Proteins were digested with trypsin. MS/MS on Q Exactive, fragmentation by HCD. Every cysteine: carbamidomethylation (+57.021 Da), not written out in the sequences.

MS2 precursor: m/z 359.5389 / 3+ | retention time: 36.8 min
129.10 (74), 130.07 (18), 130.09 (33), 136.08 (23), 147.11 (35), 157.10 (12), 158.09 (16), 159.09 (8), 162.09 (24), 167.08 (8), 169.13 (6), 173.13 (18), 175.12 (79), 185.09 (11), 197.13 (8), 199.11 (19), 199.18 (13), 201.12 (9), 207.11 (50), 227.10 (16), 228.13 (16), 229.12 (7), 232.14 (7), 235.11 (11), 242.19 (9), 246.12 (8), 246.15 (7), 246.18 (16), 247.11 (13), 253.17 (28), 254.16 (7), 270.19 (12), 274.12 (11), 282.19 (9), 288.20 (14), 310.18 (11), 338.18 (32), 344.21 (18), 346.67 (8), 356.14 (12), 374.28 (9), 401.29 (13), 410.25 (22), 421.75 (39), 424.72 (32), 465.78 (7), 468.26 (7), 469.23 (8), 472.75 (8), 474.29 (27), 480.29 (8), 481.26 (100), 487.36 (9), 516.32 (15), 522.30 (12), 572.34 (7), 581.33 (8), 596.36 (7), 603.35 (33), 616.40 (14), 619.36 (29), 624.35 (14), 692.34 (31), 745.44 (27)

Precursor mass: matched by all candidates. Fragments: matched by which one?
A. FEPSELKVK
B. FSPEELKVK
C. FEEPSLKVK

FSPEELKVK, candidate B.

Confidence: 99%
Peak identities: 129.10 (y1-H2O), 130.09 (y1-NH3), 147.11 (y1), 207.11 (a2), 235.11 (b2), 246.18 (y2), 374.28 (y3), 421.75 (y7++), 487.36 (y4), 616.40 (y5), 745.44 (y6)